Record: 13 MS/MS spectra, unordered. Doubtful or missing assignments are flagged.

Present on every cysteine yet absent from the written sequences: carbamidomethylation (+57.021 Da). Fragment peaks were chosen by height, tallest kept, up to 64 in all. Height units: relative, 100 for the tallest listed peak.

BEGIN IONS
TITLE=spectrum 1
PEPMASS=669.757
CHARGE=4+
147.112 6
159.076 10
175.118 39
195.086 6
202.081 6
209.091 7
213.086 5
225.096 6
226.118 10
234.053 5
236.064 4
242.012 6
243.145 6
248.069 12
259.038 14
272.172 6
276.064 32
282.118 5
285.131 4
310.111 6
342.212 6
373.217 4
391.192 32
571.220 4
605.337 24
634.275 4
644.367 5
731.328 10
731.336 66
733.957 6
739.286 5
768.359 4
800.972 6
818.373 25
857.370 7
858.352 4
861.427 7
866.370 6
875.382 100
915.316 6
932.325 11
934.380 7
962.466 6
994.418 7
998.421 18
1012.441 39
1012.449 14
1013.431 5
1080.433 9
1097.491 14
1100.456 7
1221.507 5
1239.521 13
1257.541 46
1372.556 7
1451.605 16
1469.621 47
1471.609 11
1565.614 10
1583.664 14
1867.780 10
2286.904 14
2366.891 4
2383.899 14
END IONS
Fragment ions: 175.118 [y1] | 391.192 [y3] | 634.275 [y5] | 731.336 [y6] | 818.373 [y7] | 875.382 [y8] | 1012.441 [y9] | 1257.541 [y12] | 1372.556 [y13] | 1469.621 [y14] | 1583.664 [y15] | 1867.780 [y17] | 733.957 [y20 3+] | 2286.904 [y21] | 276.064 [b2] | 857.370 [y8-H2O] | 858.352 [y8-NH3] | 994.418 [y9-H2O] | 1239.521 [y12-H2O] | 1451.605 [y14-H2O] | 2383.899 [y22-NH3] | 248.069 [a2] | 159.076 [int GT] | 195.086 [int HG] | 202.081 [int NS] | 213.086 [int PD] | 225.096 [int SH] | 226.118 [int PQ] | 282.118 [int SHG] | 285.131 [int HF] | 310.111 [int GDH]
Top candidate: DCNSCGDHFNPDGTSHGSPQDTDR
Confidence: very high
Runners-up: none in contention
Modifications: only the fixed ones
Elemental formula: C103H150N36O45S2
Calculated monoisotopic mass: 2674.9997 Da
Bond coverage: 15 of 23
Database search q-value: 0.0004
Measured neutral mass: 2674.999 Da

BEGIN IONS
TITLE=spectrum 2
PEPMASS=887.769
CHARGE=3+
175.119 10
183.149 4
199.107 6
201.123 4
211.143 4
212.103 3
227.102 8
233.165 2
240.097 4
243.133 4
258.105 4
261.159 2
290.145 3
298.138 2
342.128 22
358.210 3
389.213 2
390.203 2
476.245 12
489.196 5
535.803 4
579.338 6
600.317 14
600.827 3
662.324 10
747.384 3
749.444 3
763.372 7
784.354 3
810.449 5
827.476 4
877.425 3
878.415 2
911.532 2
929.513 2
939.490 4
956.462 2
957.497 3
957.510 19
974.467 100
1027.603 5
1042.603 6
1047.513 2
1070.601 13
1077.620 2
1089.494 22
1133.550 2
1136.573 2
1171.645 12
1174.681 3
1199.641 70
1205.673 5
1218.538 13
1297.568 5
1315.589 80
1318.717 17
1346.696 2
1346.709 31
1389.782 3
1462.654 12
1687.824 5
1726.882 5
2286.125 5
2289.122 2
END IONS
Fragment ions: 175.119 [y1] | 290.145 [y2] | 389.213 [y3] | 476.245 [y4] | 662.324 [y5] | 763.372 [y6] | 974.467 [y8] | 1089.494 [y9] | 1218.538 [y10] | 1315.589 [y11] | 1462.654 [y12] | 2289.122 [y19] | 810.449 [b8] | 957.510 [b9] | 1070.601 [b10] | 535.803 [b10 2+] | 1199.641 [b11] | 1346.709 [b12] | 1687.824 [b15] | 956.462 [y8-H2O] | 1297.568 [y11-H2O] | 929.513 [a9] | 1042.603 [a10] | 1171.645 [a11] | 1318.717 [a12] | 183.149 [int PL-CO] | 199.107 [int PE-CO] | 201.123 [int TV] | 211.143 [int PL] | 212.103 [int PN] | 227.102 [int PE] | 233.165 [int LF-CO] | 243.133 [int LE] | 261.159 [int LF] | 342.128 [int PED] | 358.210 [int PLF] | 390.203 [int FLE] | 489.196 [int FPED]
Top candidate: GDTVARPLFLEFPEDPNTWSVDR
Confidence: very high
Runners-up: none in contention
Modifications: none
Elemental formula: C120H177N31O38
Calculated monoisotopic mass: 2660.2871 Da
Bond coverage: 15 of 22
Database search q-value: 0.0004
Measured neutral mass: 2660.285 Da

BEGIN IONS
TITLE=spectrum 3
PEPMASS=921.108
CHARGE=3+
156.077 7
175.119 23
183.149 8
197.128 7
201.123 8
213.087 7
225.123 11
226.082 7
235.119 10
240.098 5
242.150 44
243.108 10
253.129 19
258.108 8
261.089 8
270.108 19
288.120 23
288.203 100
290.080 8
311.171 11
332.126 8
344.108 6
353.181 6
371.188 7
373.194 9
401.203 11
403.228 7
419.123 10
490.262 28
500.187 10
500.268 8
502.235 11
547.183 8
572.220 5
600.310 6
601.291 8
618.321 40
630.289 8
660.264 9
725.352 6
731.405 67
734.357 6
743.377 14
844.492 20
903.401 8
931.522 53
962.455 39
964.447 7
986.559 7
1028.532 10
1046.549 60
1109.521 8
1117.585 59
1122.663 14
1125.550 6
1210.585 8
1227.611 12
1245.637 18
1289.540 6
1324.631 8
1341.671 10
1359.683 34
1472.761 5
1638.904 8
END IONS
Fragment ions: 175.119 [y1] | 288.203 [y2] | 403.228 [y3] | 490.262 [y4] | 618.321 [y5] | 731.405 [y6] | 844.492 [y7] | 931.522 [y8] | 1046.549 [y9] | 1117.585 [y10] | 1245.637 [y11] | 1359.683 [y12] | 1472.761 [y13] | 1324.631 [y23 2+] | 242.150 [b2] | 373.194 [b3] | 502.235 [b4] | 630.289 [b6] | 743.377 [b7] | 903.401 [b8] | 1289.540 [b11] | 600.310 [y5-H2O] | 601.291 [y5-NH3] | 1028.532 [y9-H2O] | 1341.671 [y12-H2O] | 225.123 [b2-NH3] | 201.123 [int SL] | 240.098 [int EQ-H2O] | 243.108 [int NQ] | 258.108 [int EQ] | 261.089 [int ME] | 290.080 [int CE] | 332.126 [int MEA] | 419.123 [int CEE] | 547.183 [int CEEQ]
Top candidate: LQMEAGLCEEQLNQADSLLQSDIR
Confidence: very high
Runners-up: none in contention
Modifications: only the fixed ones
Elemental formula: C113H189N33O43S2
Calculated monoisotopic mass: 2760.3058 Da
Bond coverage: 20 of 23
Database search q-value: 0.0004
Measured neutral mass: 2760.302 Da

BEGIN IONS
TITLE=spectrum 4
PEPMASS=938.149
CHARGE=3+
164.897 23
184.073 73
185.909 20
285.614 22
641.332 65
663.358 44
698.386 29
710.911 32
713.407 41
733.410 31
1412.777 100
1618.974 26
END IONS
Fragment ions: 698.386 [b6]
Top candidate: VQPYIPELM[+15.9949]ECMLQPLRNPSKPR
Confidence: very low
Runners-up: VQPYIPELMECM[+15.9949]LQPLRNPSKPR - very low
These differ only in where the modification sits.
Measured neutral mass: 2811.425 Da

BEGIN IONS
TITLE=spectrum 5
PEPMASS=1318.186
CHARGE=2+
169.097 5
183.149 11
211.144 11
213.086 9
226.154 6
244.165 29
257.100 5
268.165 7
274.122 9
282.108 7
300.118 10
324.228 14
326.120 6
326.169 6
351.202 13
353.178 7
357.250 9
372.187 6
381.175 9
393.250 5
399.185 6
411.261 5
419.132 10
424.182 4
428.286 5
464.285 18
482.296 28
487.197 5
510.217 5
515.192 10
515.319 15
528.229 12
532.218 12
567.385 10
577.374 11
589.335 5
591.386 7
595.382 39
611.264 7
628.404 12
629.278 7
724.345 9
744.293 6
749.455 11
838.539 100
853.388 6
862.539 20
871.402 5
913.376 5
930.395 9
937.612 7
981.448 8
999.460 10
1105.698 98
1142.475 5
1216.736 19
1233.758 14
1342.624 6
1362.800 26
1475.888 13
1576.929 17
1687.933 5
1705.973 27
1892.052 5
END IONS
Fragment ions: 244.165 [y2] | 357.250 [y3] | 428.286 [y4] | 515.319 [y5] | 628.404 [y6] | 838.539 [y8] | 937.612 [y9] | 1105.698 [y11] | 1233.758 [y12] | 1362.800 [y13] | 1475.888 [y14] | 1576.929 [y15] | 1705.973 [y16] | 274.122 [b2] | 532.218 [b5] | 629.278 [b6] | 744.293 [b7] | 930.395 [b9] | 226.154 [y2-H2O] | 411.261 [y4-NH3] | 1216.736 [y12-NH3] | 515.192 [b5-NH3] | 611.264 [b6-H2O] | 913.376 [b9-NH3] | 1142.475 [b11-H2O] | 169.097 [int PA] | 183.149 [int PI-CO] | 211.144 [int PI] | 213.086 [int PD] | 268.165 [int PAV] | 282.108 [int PDS-H2O] | 300.118 [int PDS] | 324.228 [int PIL] | 399.185 [int PDSV] | 419.132 [int CSGN] | 482.296 [int PILSA] | 528.229 [int PDSVE] | 591.386 [int PAVPIL] | 595.382 [int PILSAL]
Top candidate: LCSGNPDSVETLEQPAVPILSALPK
Confidence: very high
Runners-up: none in contention
Modifications: only the fixed ones
Elemental formula: C115H191N29O39S
Calculated monoisotopic mass: 2634.3575 Da
Bond coverage: 17 of 24
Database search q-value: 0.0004
Measured neutral mass: 2634.357 Da

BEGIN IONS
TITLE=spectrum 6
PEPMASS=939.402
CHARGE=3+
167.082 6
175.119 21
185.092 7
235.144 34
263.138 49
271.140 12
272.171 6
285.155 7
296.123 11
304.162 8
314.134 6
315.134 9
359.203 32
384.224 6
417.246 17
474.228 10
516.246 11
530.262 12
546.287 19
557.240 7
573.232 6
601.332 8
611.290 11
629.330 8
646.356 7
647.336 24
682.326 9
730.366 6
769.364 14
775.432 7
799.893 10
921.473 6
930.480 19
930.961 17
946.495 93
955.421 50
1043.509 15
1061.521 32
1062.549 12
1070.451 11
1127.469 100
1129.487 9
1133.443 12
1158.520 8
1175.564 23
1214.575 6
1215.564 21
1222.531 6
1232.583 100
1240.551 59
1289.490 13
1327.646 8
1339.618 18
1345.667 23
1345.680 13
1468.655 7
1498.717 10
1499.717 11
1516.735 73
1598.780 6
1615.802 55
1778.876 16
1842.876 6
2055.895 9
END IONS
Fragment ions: 175.119 [y1] | 272.171 [y2] | 359.203 [y3] | 474.228 [y4] | 611.290 [y5] | 682.326 [y6] | 769.364 [y7] | 955.421 [y9] | 1070.451 [y10] | 1127.469 [y11] | 1240.551 [y12] | 1339.618 [y13] | 1468.655 [y14] | 2055.895 [y20] | 1129.487 [y22 2+] | 1222.531 [y24 2+] | 296.123 [int PSE-H2O] | 314.134 [int PSE] | 573.232 [int PSEGAM]
Top candidate: TSPSEGAMANDESAEVIGDGESAHDSPR
Confidence: very high
Runners-up: none in contention
Modifications: none
Elemental formula: C111H174N34O50S
Calculated monoisotopic mass: 2815.1839 Da
Bond coverage: 16 of 27
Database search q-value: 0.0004
Measured neutral mass: 2815.184 Da

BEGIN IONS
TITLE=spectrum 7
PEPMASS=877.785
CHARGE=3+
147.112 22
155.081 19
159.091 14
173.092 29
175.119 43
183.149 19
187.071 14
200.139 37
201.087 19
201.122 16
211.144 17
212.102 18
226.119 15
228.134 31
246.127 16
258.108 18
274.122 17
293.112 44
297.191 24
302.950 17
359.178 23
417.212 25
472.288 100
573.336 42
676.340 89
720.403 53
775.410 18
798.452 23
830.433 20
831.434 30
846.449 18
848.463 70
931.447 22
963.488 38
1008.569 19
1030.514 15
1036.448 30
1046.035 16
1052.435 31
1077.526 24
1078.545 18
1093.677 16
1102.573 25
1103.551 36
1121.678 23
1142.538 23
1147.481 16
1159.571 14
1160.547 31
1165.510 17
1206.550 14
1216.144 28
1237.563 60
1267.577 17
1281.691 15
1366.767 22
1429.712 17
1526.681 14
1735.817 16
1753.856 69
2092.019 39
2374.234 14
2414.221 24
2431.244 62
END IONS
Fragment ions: 175.119 [y1] | 472.288 [y4] | 573.336 [y5] | 720.403 [y6] | 848.463 [y7] | 963.488 [y8] | 1077.526 [y9] | 1237.563 [y10] | 1046.035 [y17 2+] | 1102.573 [y18 2+] | 2374.234 [y20] | 2431.244 [y21] | 1216.144 [y21 2+] | 201.087 [b2] | 258.108 [b3] | 798.452 [b8] | 1008.569 [b10] | 1121.678 [b11] | 1281.691 [b12] | 228.134 [y4-NH3 2+] | 831.434 [y7-NH3] | 2414.221 [y21-NH3] | 173.092 [a2] | 1093.677 [a11] | 183.149 [int PI-CO] | 187.071 [int EG] | 201.122 [int SL] | 211.144 [int PI] | 246.127 [int IC-CO] | 274.122 [int IC]
Top candidate: AEGGLLTRPIICICNDQFTPSLR
Confidence: very high
Runners-up: none in contention
Modifications: only the fixed ones
Elemental formula: C113H187N33O35S2
Calculated monoisotopic mass: 2630.3309 Da
Bond coverage: 16 of 22
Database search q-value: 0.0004
Measured neutral mass: 2630.333 Da

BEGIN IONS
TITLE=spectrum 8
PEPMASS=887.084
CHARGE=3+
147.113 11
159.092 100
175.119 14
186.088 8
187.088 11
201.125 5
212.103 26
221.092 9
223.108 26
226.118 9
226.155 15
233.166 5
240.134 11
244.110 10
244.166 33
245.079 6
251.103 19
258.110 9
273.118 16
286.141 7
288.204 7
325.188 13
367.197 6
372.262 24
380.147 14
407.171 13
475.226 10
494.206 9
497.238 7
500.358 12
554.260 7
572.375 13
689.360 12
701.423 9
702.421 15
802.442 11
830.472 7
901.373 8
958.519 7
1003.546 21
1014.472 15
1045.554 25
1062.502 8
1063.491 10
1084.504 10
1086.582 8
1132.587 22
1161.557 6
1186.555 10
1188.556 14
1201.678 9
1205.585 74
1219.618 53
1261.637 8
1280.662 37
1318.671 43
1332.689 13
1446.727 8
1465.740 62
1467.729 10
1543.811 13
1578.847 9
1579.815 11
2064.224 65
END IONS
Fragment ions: 147.113 [y1] | 244.166 [y2] | 372.262 [y3] | 572.375 [y5] | 701.423 [y6] | 830.472 [y7] | 958.519 [y8] | 1045.554 [y9] | 1205.585 [y10] | 1318.671 [y11] | 1465.740 [y12] | 221.092 [b2] | 407.171 [b3] | 494.206 [b4] | 226.155 [y2-H2O] | 1188.556 [y10-NH3] | 186.088 [int GQ] | 201.125 [int SI] | 244.110 [int GW] | 245.079 [int DE] | 258.110 [int QE] | 273.118 [int SGQ] | 159.092 [imm. W]
Top candidate: YGWSADESGQIFICSQEESIKPK
Confidence: very high
Runners-up: none in contention
Modifications: only the fixed ones
Elemental formula: C117H175N29O40S
Calculated monoisotopic mass: 2658.2272 Da
Bond coverage: 14 of 22
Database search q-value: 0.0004
Measured neutral mass: 2658.230 Da

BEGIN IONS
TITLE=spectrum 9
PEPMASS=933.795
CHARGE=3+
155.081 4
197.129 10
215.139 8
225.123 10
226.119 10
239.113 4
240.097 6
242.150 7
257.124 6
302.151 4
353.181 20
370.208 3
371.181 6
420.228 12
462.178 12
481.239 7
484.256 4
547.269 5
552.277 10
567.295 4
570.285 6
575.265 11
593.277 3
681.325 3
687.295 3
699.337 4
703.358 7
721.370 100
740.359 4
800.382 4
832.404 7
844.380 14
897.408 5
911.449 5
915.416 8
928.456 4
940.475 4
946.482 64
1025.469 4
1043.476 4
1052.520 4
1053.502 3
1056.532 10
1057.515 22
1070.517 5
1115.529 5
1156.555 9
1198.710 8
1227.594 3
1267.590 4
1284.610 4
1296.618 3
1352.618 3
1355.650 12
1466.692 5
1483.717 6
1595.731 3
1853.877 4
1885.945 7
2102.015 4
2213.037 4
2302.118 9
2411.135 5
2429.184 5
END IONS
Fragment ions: 420.228 [y3] | 567.295 [y4] | 721.370 [y6] | 946.482 [y8] | 1885.945 [y16] | 2102.015 [y18] | 1115.529 [y19 2+] | 2429.184 [y21] | 570.285 [b5] | 1070.517 [b9] | 1296.618 [b11] | 1853.877 [b16] | 832.404 [y7-NH3] | 1057.515 [y9-NH3] | 2213.037 [y19-NH3] | 2411.135 [y21-H2O] | 225.123 [b2-H2O] | 353.181 [b3-H2O] | 481.239 [b4-H2O] | 552.277 [b5-H2O] | 681.325 [b6-NH3] | 897.408 [b8-NH3] | 1052.520 [b9-H2O] | 1053.502 [b9-NH3] | 1466.692 [b13-H2O] | 1595.731 [b14-NH3] | 215.139 [a2] | 155.081 [int PG] | 226.119 [int QP] | 242.150 [int LQ] | 257.124 [int QQ] | 302.151 [int PGF] | 370.208 [int LQQ] | 462.178 [int PGFC] | 575.265 [int PGFCI]
Top candidate: ELQQAQTDRPESTQIQPQPGFCIK
Confidence: high
Runners-up: none in contention
Modifications: only the fixed ones
Elemental formula: C119H191N35O41S
Calculated monoisotopic mass: 2798.3657 Da
Bond coverage: 10 of 23
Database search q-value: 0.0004
Measured neutral mass: 2798.363 Da

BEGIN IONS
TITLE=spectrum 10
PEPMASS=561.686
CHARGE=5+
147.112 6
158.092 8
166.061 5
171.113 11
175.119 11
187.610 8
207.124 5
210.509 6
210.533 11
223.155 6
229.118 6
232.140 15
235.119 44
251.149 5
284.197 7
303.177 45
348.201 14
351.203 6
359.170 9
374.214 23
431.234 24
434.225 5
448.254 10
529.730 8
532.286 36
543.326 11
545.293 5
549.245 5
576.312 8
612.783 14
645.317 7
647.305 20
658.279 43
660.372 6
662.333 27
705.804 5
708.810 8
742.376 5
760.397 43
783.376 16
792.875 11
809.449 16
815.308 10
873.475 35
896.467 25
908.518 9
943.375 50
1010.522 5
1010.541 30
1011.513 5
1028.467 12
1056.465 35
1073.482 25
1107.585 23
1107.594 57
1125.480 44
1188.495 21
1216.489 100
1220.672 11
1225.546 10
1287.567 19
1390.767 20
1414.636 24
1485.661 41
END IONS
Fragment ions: 175.119 [y1] | 232.140 [y2] | 303.177 [y3] | 374.214 [y4] | 187.610 [y4 2+] | 431.234 [y5] | 532.286 [y6] | 647.305 [y7] | 760.397 [y8] | 873.475 [y9] | 1010.541 [y10] | 1107.594 [y11] | 1220.672 [y12] | 660.372 [y13 2+] | 1390.767 [y14] | 815.308 [b6] | 943.375 [b7] | 1056.465 [b8] | 1216.489 [b9] | 658.279 [b10 2+] | 1414.636 [b11] | 1485.661 [b12] | 792.875 [b13 2+] | 158.092 [y1-NH3] | 742.376 [y8-H2O] | 545.293 [y11-H2O 2+] | 1028.467 [a8] | 1188.495 [a9] | 171.113 [int VA] | 207.124 [int PH-CO] | 223.155 [int HI-CO] | 229.118 [int LD] | 235.119 [int PH] | 251.149 [int HI] | 284.197 [int AVL] | 348.201 [int LPH] | 576.312 [int PHILD]
Top candidate: KMCEEHQLCVVAVLPHILDTGAAGR
Confidence: very high
Runners-up: none in contention
Modifications: only the fixed ones
Elemental formula: C119H198N36O36S3
Calculated monoisotopic mass: 2803.3932 Da
Bond coverage: 19 of 24
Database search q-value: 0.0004
Measured neutral mass: 2803.394 Da

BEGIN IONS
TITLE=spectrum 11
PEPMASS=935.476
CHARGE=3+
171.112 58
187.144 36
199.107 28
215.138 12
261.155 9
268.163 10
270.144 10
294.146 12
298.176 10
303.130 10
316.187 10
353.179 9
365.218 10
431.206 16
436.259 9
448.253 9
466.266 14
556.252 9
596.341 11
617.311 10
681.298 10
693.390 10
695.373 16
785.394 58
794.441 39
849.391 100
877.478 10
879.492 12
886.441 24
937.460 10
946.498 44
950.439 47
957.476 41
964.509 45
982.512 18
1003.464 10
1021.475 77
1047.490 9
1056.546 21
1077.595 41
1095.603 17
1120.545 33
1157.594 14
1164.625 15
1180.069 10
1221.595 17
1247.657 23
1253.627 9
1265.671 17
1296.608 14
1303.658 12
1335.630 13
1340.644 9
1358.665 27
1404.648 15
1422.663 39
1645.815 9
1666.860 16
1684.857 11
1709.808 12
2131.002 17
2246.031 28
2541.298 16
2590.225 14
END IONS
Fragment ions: 294.146 [y2] | 431.206 [y3] | 681.298 [y5] | 849.391 [y7] | 950.439 [y8] | 1021.475 [y9] | 1120.545 [y10] | 1221.595 [y11] | 1335.630 [y12] | 1422.663 [y13] | 1709.808 [y16] | 1303.658 [y26 2+] | 199.107 [b2] | 353.179 [b4] | 466.266 [b5] | 695.373 [b8] | 794.441 [b9] | 982.512 [b11] | 1095.603 [b12] | 1684.857 [b18] | 785.394 [y7-CH4SO] | 886.441 [y8-CH4SO] | 957.476 [y9-CH4SO] | 1003.464 [y9-H2O] | 1056.546 [y10-CH4SO] | 1157.594 [y11-CH4SO] | 1358.665 [y13-CH4SO] | 1404.648 [y13-H2O] | 1645.815 [y16-CH4SO] | 448.253 [b5-H2O] | 877.478 [b10-H2O] | 964.509 [b11-H2O] | 1077.595 [b12-H2O] | 1164.625 [b13-H2O] | 1265.671 [b14-H2O] | 1666.860 [b18-H2O] | 171.112 [a2] | 268.163 [a3] | 270.144 [int ATP] | 303.130 [int SNT] | 365.218 [int PPGI] | 556.252 [int PASYH]
Top candidate: TPPGIASAVTSISTVSNTVATPASYHM[+15.9949]K
Confidence: high
Runners-up: none in contention
Modifications: oxidation on M27
Elemental formula: C121H198N32O42S
Calculated monoisotopic mass: 2803.4062 Da
Bond coverage: 17 of 27
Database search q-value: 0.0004
Measured neutral mass: 2803.406 Da

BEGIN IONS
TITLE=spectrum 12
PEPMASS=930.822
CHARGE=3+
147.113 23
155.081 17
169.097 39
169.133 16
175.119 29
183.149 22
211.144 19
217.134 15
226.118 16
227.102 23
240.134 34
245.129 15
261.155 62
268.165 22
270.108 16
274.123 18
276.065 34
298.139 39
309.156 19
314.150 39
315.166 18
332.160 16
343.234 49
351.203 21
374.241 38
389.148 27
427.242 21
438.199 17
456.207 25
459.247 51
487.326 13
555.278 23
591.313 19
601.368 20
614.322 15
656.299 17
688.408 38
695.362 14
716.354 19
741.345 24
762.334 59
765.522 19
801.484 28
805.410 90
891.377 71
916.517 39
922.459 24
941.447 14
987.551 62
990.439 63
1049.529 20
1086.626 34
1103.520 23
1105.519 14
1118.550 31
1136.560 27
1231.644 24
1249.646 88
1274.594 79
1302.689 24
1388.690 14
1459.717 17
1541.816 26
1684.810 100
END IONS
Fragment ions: 147.113 [y1] | 261.155 [y2] | 374.241 [y3] | 487.326 [y4] | 601.368 [y5] | 688.408 [y6] | 801.484 [y7] | 916.517 [y8] | 987.551 [y9] | 1086.626 [y10] | 1302.689 [y12] | 1541.816 [y15] | 591.313 [b5] | 805.410 [b7] | 1049.529 [b9] | 1136.560 [b10] | 1249.646 [b11] | 1118.550 [b10-H2O] | 1231.644 [b11-H2O] | 240.134 [int PAA] | 314.150 [int PFS-H2O] | 315.166 [int LSN] | 332.160 [int PFS] | 456.207 [int PAASE] | 555.278 [int PAASEV]
Top candidate: KYAIDDVPFSIPAASEVADLSNIINK
Confidence: very high
Runners-up: none in contention
Modifications: none
Elemental formula: C126H200N30O41
Calculated monoisotopic mass: 2789.4487 Da
Bond coverage: 16 of 25
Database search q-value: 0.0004
Measured neutral mass: 2789.444 Da

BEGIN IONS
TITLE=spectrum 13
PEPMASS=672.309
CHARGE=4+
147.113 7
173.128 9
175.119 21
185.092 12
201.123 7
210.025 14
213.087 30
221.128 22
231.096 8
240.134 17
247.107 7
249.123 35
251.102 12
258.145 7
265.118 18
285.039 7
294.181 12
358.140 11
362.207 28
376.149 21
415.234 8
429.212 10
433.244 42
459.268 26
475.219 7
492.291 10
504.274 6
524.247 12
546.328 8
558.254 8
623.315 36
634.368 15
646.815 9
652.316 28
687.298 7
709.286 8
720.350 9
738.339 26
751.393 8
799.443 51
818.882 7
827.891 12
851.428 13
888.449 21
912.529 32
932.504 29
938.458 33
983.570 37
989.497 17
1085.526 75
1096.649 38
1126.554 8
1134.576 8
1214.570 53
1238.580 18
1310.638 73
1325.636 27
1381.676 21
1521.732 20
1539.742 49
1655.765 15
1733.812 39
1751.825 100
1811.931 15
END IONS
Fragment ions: 175.119 [y1] | 652.316 [y4] | 751.393 [y5] | 888.449 [y6] | 989.497 [y7] | 1126.554 [y8] | 1310.638 [y10] | 1381.676 [y11] | 1539.742 [y13] | 827.891 [y14 2+] | 1751.825 [y15] | 646.815 [y10-H2O 2+] | 1521.732 [y13-H2O] | 818.882 [y14-H2O 2+] | 1733.812 [y15-H2O] | 376.149 [b3-H2O] | 475.219 [b4-H2O] | 265.118 [a2]
Top candidate: EYTVTEPDPDGTAPSHTHVYQWR
Confidence: high
Runners-up: none in contention
Modifications: none
Elemental formula: C119H168N32O40
Calculated monoisotopic mass: 2685.2096 Da
Bond coverage: 11 of 22
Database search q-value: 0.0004
Measured neutral mass: 2685.207 Da

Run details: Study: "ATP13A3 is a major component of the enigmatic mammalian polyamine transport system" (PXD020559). Sample source (organism): Cricetulus griseus. Membrane fractions solubilised with amphipol A8-35, reduced with DTT, alkylated with iodoacetamide, trypsin digested; label-free nano LC-MS/MS (uPAC column, Ultimate 3000) on a Q Exactive HF, HCD fragmentation, processed with MaxQuant. The digesting enzyme was trypsin. The instrument was Q Exactive HF. Fragment m/z values are singly charged equivalents where a charge could be assigned, and as recorded otherwise.